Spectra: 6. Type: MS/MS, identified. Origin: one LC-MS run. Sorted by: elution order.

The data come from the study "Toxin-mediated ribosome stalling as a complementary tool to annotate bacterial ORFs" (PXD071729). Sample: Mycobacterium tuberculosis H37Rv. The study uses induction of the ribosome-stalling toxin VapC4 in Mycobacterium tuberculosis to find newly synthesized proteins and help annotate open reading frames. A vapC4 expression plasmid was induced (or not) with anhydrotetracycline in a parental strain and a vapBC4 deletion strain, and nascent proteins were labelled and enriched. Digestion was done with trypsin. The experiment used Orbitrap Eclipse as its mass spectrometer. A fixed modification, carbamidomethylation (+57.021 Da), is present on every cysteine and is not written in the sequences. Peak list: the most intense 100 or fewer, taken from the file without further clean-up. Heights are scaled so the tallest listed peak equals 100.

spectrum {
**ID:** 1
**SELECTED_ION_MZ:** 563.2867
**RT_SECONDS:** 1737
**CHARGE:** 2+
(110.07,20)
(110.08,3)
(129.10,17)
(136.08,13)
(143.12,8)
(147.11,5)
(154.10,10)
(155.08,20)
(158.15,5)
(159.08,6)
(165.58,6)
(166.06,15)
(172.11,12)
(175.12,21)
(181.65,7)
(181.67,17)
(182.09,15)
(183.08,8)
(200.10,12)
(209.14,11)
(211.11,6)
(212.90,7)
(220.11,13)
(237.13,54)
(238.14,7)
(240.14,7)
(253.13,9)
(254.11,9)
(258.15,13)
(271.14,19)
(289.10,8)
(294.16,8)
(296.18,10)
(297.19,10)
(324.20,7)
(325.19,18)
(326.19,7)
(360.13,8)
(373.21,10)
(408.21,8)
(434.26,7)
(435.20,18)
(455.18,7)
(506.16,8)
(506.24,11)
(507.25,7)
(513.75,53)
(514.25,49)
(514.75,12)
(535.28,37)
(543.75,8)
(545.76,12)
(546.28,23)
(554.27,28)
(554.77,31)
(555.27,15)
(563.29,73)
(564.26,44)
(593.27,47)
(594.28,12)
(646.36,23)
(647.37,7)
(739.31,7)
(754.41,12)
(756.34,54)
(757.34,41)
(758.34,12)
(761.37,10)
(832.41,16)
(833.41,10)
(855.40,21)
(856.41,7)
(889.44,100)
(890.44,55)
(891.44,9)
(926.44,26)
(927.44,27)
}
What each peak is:
| m/z | ion |
|---|---|
| 175.12 | y1 |
| 646.36 | y6 |
| 761.37 | y7 |
| 832.41 | y8 |
| 889.44 | y9 |
| 513.75 | y10²⁺ |
| 237.13 | b2 |
| 294.16 | b3 |
| 209.14 | a2 |
| 554.77 | precursor-NH3²⁺ |
| 563.29 | precursor²⁺ |
| 110.07 | imm. H |
| 514.25 | y10²⁺ isotope |
| 514.75 | y10²⁺ 2nd isotope |
| 890.44 | y9 isotope |
| 891.44 | y9 2nd isotope |
Best hit: VHGADGVVTDR
Reliability: firm
Runners-up: none found
Calculated monoisotopic mass: 1124.5574 Da; Precursor neutral mass: 1124.559 Da; Order not fixed by the main ion series: G6-D10
Probably mixed in: QAAVYSACQK, charge 2, m/z 563.27; its peaks: y1 147.11, b2 200.10, b3 271.14, y3 435.20, y4 506.24, y5 593.27, y6 756.34, y7 855.40, y8 926.44

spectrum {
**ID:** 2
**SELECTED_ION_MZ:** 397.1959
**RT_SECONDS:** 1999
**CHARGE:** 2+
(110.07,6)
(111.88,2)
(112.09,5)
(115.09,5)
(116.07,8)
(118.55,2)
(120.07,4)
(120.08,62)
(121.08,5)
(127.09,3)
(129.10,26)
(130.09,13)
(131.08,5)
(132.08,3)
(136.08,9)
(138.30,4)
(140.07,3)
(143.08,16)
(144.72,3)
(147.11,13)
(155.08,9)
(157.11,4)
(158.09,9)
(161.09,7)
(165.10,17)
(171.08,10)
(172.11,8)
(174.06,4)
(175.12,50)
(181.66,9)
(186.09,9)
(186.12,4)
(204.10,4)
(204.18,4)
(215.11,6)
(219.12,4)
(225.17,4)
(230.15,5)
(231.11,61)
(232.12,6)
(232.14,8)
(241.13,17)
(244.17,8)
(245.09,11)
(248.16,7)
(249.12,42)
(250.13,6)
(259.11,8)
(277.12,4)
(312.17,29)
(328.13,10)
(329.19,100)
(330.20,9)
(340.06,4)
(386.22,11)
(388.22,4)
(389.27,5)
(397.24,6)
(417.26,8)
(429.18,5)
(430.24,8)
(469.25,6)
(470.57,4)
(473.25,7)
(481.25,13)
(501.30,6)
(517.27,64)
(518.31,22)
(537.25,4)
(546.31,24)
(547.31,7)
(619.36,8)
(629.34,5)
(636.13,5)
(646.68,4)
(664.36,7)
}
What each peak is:
| m/z | ion |
|---|---|
| 175.12 | y1 |
| 232.14 | y2 |
| 329.19 | y3 |
| 430.24 | y4 |
| 517.27 | y5 |
| 277.12 | b2 |
| 157.11 | y1-H2O |
| 158.09 | y1-NH3 |
| 215.11 | y2-NH3 |
| 312.17 | y3-NH3 |
| 259.11 | b2-H2O |
| 249.12 | a2 |
| 127.09 | internal PG-CO |
| 155.08 | internal PG |
| 112.09 | imm. R-NH3 |
| 120.08 | imm. F |
| 121.08 | imm. F isotope |
| 250.13 | a2 isotope |
| 330.20 | y3 isotope |
Best hit: EFSTPGR
Reliability: firm
Runners-up: none found
Calculated monoisotopic mass: 792.3766 Da; Precursor neutral mass: 792.377 Da; Order not fixed by the main ion series: E1-F2

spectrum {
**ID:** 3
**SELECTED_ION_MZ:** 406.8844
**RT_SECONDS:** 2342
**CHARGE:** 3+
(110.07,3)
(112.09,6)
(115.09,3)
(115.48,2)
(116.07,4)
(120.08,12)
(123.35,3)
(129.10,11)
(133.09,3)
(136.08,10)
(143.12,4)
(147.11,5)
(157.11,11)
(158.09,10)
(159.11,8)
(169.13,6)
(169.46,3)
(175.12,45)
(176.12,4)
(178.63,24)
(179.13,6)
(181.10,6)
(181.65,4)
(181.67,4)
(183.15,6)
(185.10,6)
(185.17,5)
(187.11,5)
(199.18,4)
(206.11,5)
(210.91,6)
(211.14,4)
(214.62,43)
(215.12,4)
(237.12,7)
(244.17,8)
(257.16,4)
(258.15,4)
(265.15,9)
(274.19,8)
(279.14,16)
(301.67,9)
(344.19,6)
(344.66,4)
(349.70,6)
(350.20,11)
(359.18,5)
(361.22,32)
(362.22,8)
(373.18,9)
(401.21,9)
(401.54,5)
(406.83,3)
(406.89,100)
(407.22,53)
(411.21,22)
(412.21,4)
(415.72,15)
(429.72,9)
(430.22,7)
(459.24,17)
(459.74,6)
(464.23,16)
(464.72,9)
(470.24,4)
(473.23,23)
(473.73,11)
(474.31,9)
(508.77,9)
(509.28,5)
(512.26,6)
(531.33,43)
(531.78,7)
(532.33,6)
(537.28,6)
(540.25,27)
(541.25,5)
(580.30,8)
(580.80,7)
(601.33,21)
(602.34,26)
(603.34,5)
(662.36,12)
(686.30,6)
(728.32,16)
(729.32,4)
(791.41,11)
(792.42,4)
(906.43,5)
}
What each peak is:
| m/z | ion |
|---|---|
| 175.12 | y1 |
| 274.19 | y2 |
| 361.22 | y3 |
| 474.31 | y4 |
| 531.33 | y5 |
| 662.36 | y6 |
| 791.41 | y7 |
| 906.43 | y8 |
| 531.78 | y9²⁺ |
| 157.11 | b2²⁺ |
| 214.62 | b3²⁺ |
| 279.14 | b4²⁺ |
| 344.66 | b5²⁺ |
| 373.18 | b6²⁺ |
| 429.72 | b7²⁺ |
| 473.23 | b8²⁺ |
| 158.09 | y1-NH3 |
| 257.16 | y2-NH3 |
| 344.19 | y3-NH3 |
| 411.21 | b3-NH3 |
| 206.11 | b3-NH3²⁺ |
| 540.25 | b4-NH3 |
| 728.32 | b6-NH3 |
| 464.23 | b8-H2O²⁺ |
| 401.21 | precursor-NH3³⁺ |
| 406.89 | precursor³⁺ |
| 159.11 | internal SV-CO |
| 187.11 | internal SV |
| 258.15 | internal GLS |
| 112.09 | imm. R-NH3 |
| 176.12 | y1 isotope |
| 215.12 | b3²⁺ isotope |
| 362.22 | y3 isotope |
| 407.22 | precursor³⁺ isotope |
| 412.21 | b3-NH3 isotope |
| 430.22 | b7²⁺ isotope |
| 464.72 | b8-H2O²⁺ isotope |
| 473.73 | b8²⁺ isotope |
| 532.33 | y5 isotope |
| 729.32 | b6-NH3 isotope |
Best hit: RRDEMGLSVR
Reliability: firm
Runners-up: none found
Calculated monoisotopic mass: 1217.6299 Da; Precursor neutral mass: 1217.631 Da; Order not fixed by the main ion series: none

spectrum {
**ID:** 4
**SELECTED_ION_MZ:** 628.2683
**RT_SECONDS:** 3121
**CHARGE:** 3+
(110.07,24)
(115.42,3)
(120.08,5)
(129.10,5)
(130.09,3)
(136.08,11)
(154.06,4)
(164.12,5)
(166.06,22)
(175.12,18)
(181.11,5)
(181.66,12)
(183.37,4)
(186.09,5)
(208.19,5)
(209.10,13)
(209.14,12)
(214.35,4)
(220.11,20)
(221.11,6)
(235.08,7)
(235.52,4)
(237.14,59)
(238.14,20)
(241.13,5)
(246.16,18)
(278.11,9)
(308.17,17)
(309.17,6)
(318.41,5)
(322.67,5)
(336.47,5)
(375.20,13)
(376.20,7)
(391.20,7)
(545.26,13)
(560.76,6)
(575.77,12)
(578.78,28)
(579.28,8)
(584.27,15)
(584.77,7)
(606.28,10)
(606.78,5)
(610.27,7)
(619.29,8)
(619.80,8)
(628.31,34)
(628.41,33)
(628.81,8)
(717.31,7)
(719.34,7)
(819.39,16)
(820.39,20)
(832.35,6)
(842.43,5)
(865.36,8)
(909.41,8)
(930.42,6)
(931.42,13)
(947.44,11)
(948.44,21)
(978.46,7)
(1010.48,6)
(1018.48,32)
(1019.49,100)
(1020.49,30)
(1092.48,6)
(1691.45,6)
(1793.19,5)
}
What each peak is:
| m/z | ion |
|---|---|
| 175.12 | y1 |
| 391.20 | y3 |
| 545.26 | y5 |
| 717.31 | y7 |
| 832.35 | y8 |
| 136.08 | imm. Y |
Best hit: CAINSVNYEDGDGPESR
Reliability: good
Runners-up: none found
Calculated monoisotopic mass: 1881.7799 Da; Precursor neutral mass: 1881.783 Da; Order not fixed by the main ion series: C1-E9, G11-D12, G13-P14, E15-S16

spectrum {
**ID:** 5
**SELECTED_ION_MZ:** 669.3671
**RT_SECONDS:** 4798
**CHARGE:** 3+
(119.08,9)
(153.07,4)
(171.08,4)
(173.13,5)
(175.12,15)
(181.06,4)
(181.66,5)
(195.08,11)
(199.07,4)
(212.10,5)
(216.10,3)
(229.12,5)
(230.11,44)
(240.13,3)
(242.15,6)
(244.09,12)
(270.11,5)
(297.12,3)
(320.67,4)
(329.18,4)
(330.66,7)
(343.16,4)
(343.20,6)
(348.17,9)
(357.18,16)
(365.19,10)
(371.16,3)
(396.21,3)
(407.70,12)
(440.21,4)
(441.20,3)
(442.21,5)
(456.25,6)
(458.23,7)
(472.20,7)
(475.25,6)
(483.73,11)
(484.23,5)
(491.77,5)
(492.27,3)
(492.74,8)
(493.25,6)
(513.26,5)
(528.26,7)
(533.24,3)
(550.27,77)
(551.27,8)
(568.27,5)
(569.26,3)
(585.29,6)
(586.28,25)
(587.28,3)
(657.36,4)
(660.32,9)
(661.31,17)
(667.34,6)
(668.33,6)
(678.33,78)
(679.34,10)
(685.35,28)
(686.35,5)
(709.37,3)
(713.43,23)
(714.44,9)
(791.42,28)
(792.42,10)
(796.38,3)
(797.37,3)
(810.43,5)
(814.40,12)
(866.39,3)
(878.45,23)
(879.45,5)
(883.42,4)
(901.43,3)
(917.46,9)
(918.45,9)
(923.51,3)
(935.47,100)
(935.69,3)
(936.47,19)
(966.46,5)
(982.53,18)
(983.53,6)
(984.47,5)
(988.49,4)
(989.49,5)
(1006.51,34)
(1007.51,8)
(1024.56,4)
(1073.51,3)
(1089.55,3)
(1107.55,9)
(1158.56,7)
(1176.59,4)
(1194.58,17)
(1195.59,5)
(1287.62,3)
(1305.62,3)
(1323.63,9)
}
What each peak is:
| m/z | ion |
|---|---|
| 175.12 | y1 |
| 713.43 | y7 |
| 982.53 | y10 |
| 491.77 | y10²⁺ |
| 513.26 | b4 |
| 810.43 | b7 |
| 923.51 | b8 |
| 1024.56 | b9 |
| 492.27 | y10²⁺ isotope |
| 714.44 | y7 isotope |
| 983.53 | y10 isotope |
Best hit: RPVCPVTLTPGDPALASVR
Reliability: good
Runners-up: none found
Calculated monoisotopic mass: 2005.0779 Da; Precursor neutral mass: 2005.079 Da; Order not fixed by the main ion series: R1-C4, P5-T7, P10-D12, P13-V18

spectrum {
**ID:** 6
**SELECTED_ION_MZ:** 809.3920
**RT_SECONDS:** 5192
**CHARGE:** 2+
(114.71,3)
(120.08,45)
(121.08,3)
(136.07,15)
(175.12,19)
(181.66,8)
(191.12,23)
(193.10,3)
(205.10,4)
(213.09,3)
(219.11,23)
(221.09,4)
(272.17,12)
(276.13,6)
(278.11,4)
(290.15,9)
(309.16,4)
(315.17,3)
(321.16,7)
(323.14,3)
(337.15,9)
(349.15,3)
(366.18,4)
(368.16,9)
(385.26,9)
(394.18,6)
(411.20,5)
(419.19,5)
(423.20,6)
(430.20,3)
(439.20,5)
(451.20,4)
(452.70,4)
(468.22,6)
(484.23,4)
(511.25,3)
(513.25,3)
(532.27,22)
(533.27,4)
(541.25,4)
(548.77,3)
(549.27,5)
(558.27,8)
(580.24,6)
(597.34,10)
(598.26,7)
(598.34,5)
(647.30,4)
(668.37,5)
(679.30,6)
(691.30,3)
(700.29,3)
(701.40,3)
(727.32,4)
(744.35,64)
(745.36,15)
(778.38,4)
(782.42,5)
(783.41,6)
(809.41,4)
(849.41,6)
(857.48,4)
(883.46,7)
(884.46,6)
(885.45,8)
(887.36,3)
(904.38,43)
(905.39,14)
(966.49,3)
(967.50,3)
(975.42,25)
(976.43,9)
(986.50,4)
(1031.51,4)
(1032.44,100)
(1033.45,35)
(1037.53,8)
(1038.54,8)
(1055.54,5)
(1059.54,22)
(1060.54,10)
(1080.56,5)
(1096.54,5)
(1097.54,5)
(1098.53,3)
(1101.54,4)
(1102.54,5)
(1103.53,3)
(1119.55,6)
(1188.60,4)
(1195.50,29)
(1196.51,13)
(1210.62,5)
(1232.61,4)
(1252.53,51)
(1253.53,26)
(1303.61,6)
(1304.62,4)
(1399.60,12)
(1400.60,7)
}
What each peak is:
| m/z | ion |
|---|---|
| 175.12 | y1 |
| 580.24 | y5 |
| 679.30 | y6 |
| 778.38 | y7 |
| 849.41 | y8 |
| 1059.54 | y10 |
| 1188.60 | y11 |
| 1303.61 | y12 |
| 315.17 | b3 |
| 430.20 | b4 |
| 1038.54 | b10 |
| 1060.54 | y10 isotope |
| 1304.62 | y12 isotope |
Best hit: NSLDEPIAVVGMGCR
Reliability: good
Runners-up: none found
Calculated monoisotopic mass: 1616.7651 Da; Precursor neutral mass: 1616.769 Da; Order not fixed by the main ion series: N1-L3, P6-I7, G11-C14
Probably mixed in: FAFGYGACPDLEDR, charge 2, m/z 809.35; its peaks: b2 219.11, y2 290.15, b3 366.18, y3 419.19, b4 423.20, y4 532.27, y5 647.30, y6 744.35, y7 904.38, y8 975.42, y9 1032.44, y10 1195.50, y11 1252.53, y12 1399.60